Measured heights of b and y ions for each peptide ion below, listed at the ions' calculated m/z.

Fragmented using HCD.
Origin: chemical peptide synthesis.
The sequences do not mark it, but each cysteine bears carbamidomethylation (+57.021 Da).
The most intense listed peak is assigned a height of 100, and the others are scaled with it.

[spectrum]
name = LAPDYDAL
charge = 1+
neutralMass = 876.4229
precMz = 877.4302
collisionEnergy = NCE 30
MZ	rel_int	Annotation
693.309	100	y6
675.298	20	b6
203.139	13	y2
185.128	8	b2
746.336	8	b7
764.346	8	y7
481.229	7	y4
132.102	4	y1
397.208	4	b4
560.271	4	b5
318.166	2	y3

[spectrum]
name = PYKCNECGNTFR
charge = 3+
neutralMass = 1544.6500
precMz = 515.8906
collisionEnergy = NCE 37
MZ	rel_int	Annotation
594.299	100	y5
754.330	71	y6
1157.446	49	y9
175.119	35	y1
423.235	28	y3
537.278	26	y4
997.416	25	y8
322.187	20	y2
883.373	19	y7
261.123	15	b2
549.249	15	b4
643.274	15	y10^2
396.671	6	b6^2
724.806	5	y11^2
389.218	4	b3
332.150	3	b5^2
792.334	3	b6

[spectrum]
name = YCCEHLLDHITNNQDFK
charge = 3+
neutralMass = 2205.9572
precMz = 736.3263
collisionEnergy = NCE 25
MZ	rel_int	Annotation
942.439	100	y15^2
294.181	82	y2
957.399	82	b15^2
614.747	73	b9^2
866.400	73	y7
324.101	36	b2
671.289	36	b10^2
797.902	27	y13^2
1022.454	27	y16^2
147.113	18	y1
558.775	18	y9^2
979.484	18	y8
1091.428	18	b8
651.310	9	y5
721.813	9	b11^2
729.373	9	y12^2
765.353	9	y6
862.424	9	y14^2